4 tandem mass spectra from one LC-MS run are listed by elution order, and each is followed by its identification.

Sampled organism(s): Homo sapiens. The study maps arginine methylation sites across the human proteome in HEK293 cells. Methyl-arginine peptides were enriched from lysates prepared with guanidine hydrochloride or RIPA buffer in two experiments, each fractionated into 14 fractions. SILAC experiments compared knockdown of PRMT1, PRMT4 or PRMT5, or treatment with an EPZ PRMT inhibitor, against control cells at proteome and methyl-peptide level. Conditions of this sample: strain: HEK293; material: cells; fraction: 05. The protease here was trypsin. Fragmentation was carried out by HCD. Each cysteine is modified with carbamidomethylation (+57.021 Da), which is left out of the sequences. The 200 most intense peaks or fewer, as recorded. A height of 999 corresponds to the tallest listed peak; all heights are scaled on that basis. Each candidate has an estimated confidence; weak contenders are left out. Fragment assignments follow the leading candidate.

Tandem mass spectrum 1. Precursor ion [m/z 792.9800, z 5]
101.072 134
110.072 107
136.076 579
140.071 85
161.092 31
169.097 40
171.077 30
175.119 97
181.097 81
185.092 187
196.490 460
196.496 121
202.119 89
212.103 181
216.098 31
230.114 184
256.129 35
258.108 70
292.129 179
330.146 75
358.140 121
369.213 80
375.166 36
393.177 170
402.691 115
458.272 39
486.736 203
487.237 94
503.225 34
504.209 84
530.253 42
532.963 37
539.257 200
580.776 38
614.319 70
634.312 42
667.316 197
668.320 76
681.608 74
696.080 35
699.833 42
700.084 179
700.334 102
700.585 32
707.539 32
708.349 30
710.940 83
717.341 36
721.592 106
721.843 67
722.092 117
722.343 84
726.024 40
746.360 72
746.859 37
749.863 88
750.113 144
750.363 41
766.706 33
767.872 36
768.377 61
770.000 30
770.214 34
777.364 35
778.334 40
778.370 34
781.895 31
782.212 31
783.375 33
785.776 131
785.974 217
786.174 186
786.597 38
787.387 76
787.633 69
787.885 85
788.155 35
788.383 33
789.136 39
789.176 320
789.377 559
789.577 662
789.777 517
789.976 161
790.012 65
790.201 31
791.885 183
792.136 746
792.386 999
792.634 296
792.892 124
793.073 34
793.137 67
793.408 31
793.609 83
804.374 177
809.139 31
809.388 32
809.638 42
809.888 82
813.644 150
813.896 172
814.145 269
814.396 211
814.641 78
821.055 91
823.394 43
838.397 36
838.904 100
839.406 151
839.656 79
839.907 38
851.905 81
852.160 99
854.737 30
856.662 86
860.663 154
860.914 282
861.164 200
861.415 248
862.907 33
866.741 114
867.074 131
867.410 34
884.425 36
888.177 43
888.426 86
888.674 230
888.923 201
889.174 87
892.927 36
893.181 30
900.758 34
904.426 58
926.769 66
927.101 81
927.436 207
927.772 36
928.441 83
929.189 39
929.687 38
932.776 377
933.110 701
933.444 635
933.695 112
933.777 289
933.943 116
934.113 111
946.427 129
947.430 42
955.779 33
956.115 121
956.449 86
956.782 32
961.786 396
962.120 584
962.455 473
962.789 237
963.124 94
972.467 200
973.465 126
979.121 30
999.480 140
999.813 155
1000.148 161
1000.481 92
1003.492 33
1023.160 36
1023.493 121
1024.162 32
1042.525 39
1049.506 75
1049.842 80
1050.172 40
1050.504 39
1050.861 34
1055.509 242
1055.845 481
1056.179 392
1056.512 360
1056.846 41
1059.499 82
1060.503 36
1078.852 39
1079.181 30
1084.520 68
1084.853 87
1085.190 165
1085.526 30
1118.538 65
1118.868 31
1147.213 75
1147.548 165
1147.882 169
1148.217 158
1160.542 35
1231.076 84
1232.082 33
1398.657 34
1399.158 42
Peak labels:
175.12: y1
539.26: y5
667.32: y6
804.37: y7
402.69: y7^2
972.47: y9
486.74: y9^2
1059.50: y10
530.25: y10^2
1160.54: y11
580.78: y11^2
746.36: y14^2
838.40: y16^2
1231.08: y22^2
821.06: y22^3
866.74: y23^3
1398.66: y25^2
932.78: y25^3
961.79: y26^3
999.48: y27^3
1023.16: y28^3
1055.51: y29^3
1084.52: y30^3
1147.21: y32^3
230.11: b2
393.18: b3
814.40: b15^2
888.43: b24^3
212.10: b2-18
375.17: b3-18
503.23: b4-18
504.21: b4-17
778.33: b7-18
946.43: b9-18
101.07: a1
202.12: a2
789.18: precursor-18^5
789.38: precursor-17^5
169.10: internal-PA
185.09: internal-SP
216.10: internal-QS
256.13: internal-SPA
292.13: internal-YQ
369.21: internal-SPAL
110.07: immonium H
136.08: immonium Y
487.24: y9^2 iso1
668.32: y6 iso1
746.86: y14^2 iso1
789.58: precursor-17^5 iso1
789.78: precursor-17^5 iso2
789.98: precursor-17^5 iso3
838.90: y16^2 iso1
839.41: y16^2 iso2
839.91: y16^2 iso3
867.07: y23^3 iso1
867.41: y23^3 iso2
933.11: y25^3 iso1
933.44: y25^3 iso2
933.78: y25^3 iso3
947.43: b9-18 iso1
962.12: y26^3 iso1
962.46: y26^3 iso2
962.79: y26^3 iso3
973.47: y9 iso1
999.81: y27^3 iso1
1000.15: y27^3 iso2
1000.48: y27^3 iso3
1023.49: y28^3 iso1
1055.85: y29^3 iso1
1056.18: y29^3 iso2
1056.51: y29^3 iso3
1060.50: y10 iso1
1084.85: y30^3 iso1
1085.19: y30^3 iso2
1085.53: y30^3 iso3
1147.55: y32^3 iso1
1147.88: y32^3 iso2
1148.22: y32^3 iso3
1399.16: y25^2 iso1
First choice: QTYQSTSPALSPTHQNSHYRPSPPHTSPAHQGGSYR selected as M+1 [strong]
PTMs: none; Calculated monoisotopic mass: 3958.8484 Da; Bonds covered: 22 of 35

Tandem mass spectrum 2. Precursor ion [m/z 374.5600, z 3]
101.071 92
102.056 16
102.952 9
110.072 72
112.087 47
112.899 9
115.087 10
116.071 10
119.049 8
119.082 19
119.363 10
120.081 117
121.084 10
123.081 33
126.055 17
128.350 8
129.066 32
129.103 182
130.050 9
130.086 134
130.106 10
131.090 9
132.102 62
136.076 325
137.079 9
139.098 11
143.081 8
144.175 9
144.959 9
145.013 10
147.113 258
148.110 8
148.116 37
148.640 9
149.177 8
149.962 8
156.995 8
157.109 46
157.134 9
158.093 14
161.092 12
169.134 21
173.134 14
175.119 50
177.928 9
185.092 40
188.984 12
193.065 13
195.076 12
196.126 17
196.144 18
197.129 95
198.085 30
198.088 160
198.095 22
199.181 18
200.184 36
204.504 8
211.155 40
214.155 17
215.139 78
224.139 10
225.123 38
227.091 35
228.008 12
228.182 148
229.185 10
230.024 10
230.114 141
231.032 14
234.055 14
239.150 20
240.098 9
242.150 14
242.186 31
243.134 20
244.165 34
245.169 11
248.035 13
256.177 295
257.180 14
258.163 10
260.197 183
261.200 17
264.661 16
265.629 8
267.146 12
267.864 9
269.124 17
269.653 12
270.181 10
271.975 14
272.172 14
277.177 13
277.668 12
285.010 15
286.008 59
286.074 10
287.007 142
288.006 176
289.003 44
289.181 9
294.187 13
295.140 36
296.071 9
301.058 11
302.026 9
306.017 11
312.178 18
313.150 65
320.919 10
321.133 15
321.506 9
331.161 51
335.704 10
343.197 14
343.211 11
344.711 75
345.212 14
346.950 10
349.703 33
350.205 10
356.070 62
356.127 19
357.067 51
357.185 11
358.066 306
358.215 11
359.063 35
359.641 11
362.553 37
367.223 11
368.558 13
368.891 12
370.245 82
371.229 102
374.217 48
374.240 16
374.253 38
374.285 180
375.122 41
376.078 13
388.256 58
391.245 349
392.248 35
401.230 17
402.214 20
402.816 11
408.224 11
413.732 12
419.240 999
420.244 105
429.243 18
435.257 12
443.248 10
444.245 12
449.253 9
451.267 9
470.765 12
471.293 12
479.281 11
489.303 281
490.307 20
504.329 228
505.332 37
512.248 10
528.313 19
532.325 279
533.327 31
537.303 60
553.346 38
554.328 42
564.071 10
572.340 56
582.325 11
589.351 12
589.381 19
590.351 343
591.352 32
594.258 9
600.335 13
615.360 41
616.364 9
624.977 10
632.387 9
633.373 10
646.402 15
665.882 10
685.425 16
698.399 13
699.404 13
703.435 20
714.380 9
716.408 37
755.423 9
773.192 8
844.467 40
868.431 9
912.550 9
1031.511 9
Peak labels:
147.11: y1
260.20: y2
388.26: y3
489.30: y4
590.35: y5
703.44: y6
256.18: b2
419.24: b3
532.33: b4
633.37: b5
129.10: y1-18
130.09: y1-17
242.19: y2-18
370.25: y3-18
371.23: y3-17
471.29: y4-18
572.34: y5-18
685.43: y6-18
239.15: b2-17
120.08: b2-17^2
401.23: b3-18
402.21: b3-17
615.36: b5-18
716.41: b6-18
844.47: b7-18
479.28: b8-18^2
228.18: a2
391.25: a3
504.33: a4
368.56: precursor-18^3
197.13: internal-LT-18
214.16: internal-QL-28
215.14: internal-LT
230.11: internal-TQ
242.15: internal-QL
313.15: internal-TTQ-18
331.16: internal-TTQ
343.20: internal-TQL
444.25: internal-LTTQ
101.07: immonium Q
112.09: immonium R-17
136.08: immonium Y
130.11: y1-18 iso1
131.09: y1-17 iso1
137.08: immonium Y iso1
148.12: y1 iso1
229.19: a2 iso1
257.18: b2 iso1
261.20: y2 iso1
368.89: precursor-18^3 iso1
392.25: a3 iso1
420.24: b3 iso1
490.31: y4 iso1
505.33: a4 iso1
533.33: b4 iso1
591.35: y5 iso1
616.36: b5-18 iso1
First choice: RVYLTTQLK [very strong]
PTMs: none; Calculated monoisotopic mass: 1120.6604 Da; Bonds covered: 7 of 8

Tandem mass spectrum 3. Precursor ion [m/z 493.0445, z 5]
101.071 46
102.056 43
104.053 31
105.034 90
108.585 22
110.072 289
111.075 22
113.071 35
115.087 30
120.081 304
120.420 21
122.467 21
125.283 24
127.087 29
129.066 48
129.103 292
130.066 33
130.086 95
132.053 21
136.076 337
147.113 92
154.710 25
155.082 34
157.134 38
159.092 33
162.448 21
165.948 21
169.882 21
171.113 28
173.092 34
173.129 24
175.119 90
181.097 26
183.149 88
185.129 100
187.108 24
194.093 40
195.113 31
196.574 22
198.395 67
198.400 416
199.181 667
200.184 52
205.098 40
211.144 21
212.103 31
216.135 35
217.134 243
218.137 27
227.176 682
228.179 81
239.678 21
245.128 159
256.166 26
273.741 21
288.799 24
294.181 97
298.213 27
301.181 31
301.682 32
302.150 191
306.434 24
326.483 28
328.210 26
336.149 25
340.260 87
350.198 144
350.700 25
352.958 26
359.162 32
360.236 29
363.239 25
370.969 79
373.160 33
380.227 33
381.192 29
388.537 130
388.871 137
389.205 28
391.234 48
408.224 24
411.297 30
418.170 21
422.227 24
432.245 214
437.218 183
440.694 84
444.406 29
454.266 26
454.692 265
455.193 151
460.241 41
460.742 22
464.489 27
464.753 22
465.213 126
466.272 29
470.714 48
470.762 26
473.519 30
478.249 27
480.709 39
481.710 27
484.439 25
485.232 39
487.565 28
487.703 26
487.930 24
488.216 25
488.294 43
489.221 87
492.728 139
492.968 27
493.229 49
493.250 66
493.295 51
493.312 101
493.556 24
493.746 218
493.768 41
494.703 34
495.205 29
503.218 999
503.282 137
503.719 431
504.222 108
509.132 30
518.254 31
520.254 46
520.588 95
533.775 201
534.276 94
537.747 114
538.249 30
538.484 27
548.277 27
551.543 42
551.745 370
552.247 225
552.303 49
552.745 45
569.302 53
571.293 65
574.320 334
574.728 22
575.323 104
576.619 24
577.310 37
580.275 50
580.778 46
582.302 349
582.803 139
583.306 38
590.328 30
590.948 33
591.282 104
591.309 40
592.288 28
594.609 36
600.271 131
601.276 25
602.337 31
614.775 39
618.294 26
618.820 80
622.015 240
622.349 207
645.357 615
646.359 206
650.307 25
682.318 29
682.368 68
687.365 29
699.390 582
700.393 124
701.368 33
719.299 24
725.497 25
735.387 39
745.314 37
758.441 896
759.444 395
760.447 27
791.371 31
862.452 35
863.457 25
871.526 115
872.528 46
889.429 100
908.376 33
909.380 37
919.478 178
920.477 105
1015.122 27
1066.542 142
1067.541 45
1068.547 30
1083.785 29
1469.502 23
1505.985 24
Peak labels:
147.11: y1
360.24: y3
488.29: y4
602.34: y5
699.39: y6
350.20: y6^2
862.45: y7
919.48: y8
460.24: y8^2
1066.54: y9
533.78: y9^2
582.30: y10^2
388.54: y10^3
745.31: b7
373.16: b7^2
908.38: b8
454.69: b8^2
503.22: b9^2
551.75: b10^2
600.27: b11^2
129.10: y1-18
130.09: y1-17
682.37: y6-17
494.70: b9-17^2
791.37: b15-18^2
294.18: internal-PPV
302.15: internal-PFG
391.23: internal-PPPV
465.21: internal-PFGY
101.07: immonium Q
110.07: immonium H
120.08: immonium F
136.08: immonium Y
111.08: immonium H iso1
350.70: y6^2 iso1
388.87: y10^3 iso1
389.21: y10^3 iso2
455.19: b8^2 iso1
460.74: y8^2 iso1
495.21: b9-17^2 iso1
503.72: b9^2 iso1
504.22: b9^2 iso2
534.28: y9^2 iso1
552.25: b10^2 iso1
552.75: b10^2 iso2
582.80: y10^2 iso1
583.31: y10^2 iso2
700.39: y6 iso1
863.46: y7 iso1
909.38: b8 iso1
920.48: y8 iso1
1067.54: y9 iso1
1068.55: y9 iso2
First choice: GNGHQNHYPPPVPFGYPNQGRK [very strong]
PTMs: none; Calculated monoisotopic mass: 2460.1836 Da; Bonds covered: 14 of 21

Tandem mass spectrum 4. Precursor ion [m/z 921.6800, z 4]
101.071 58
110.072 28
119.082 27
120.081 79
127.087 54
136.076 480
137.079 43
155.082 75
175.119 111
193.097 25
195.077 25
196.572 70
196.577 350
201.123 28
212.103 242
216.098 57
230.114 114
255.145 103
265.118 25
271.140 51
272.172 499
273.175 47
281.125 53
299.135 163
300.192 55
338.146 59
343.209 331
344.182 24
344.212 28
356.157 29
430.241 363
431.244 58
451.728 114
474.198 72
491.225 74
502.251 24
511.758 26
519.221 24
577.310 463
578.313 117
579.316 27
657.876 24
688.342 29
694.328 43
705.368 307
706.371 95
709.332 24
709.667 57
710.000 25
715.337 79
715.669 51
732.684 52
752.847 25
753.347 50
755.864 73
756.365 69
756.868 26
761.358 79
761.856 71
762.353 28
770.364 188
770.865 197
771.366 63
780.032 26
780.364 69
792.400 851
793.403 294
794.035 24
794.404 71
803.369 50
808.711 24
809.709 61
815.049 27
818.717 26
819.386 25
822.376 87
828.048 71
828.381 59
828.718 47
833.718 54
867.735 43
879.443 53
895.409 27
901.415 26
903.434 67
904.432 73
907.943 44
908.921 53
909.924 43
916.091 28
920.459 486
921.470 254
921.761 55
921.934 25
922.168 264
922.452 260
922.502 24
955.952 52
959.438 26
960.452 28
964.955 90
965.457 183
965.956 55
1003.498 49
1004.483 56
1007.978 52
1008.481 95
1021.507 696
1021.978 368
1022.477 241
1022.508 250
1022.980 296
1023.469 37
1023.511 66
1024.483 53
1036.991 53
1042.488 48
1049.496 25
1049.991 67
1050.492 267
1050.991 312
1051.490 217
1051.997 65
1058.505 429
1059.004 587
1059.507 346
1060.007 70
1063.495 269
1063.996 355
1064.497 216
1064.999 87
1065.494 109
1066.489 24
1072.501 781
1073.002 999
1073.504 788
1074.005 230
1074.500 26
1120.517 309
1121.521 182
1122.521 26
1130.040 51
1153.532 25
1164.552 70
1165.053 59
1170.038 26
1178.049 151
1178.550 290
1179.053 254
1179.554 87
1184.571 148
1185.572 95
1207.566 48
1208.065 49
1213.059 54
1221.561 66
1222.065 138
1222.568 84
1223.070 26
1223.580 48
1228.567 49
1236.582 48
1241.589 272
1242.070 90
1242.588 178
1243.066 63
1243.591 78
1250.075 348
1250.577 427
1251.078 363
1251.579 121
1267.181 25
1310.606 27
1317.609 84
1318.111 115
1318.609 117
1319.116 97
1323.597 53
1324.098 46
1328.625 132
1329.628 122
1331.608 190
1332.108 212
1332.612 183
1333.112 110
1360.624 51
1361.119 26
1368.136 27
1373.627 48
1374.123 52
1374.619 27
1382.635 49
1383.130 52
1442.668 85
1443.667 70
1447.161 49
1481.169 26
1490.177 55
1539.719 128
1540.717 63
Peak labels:
175.12: y1
272.17: y2
343.21: y3
430.24: y4
577.31: y5
705.37: y6
792.40: y7
1021.51: y9
1184.57: y10
1241.59: y11
1328.63: y12
1442.67: y13
1539.72: y14
770.36: y14^2
255.15: y2-17
688.34: y6-17
344.18: y6-18^2
903.43: y8-17
451.73: y8-18^2
1003.50: y9-18
1004.48: y9-17
502.25: y9-18^2
1310.61: y12-18
761.36: y14-18^2
1228.57: precursor^3
212.10: internal-PN
216.10: internal-NT
230.11: internal-TQ
265.12: internal-YT
281.13: internal-PNS-18
299.14: internal-PNS
356.16: internal-PNSG
491.23: internal-QSQF
519.22: internal-PNSGY
101.07: immonium Q
120.08: immonium F
136.08: immonium Y
137.08: immonium Y iso1
273.18: y2 iso1
344.21: y3 iso1
431.24: y4 iso1
578.31: y5 iso1
579.32: y5 iso2
706.37: y6 iso1
761.86: y14-18^2 iso1
762.35: y14-18^2 iso2
770.87: y14^2 iso1
771.37: y14^2 iso2
793.40: y7 iso1
794.40: y7 iso2
904.43: y8-17 iso1
1022.51: y9 iso1
1023.51: y9 iso2
1185.57: y10 iso1
1242.59: y11 iso1
1243.59: y11 iso2
1329.63: y12 iso1
1443.67: y13 iso1
1540.72: y14 iso1
First choice: (+43.01)-GPANGFRGGYDGYRPSFSNTPNSGYTQSQFSAPR [strong]
PTMs: carbamylation on the N-terminus; Calculated monoisotopic mass: 3682.6574 Da; Bonds covered: 13 of 33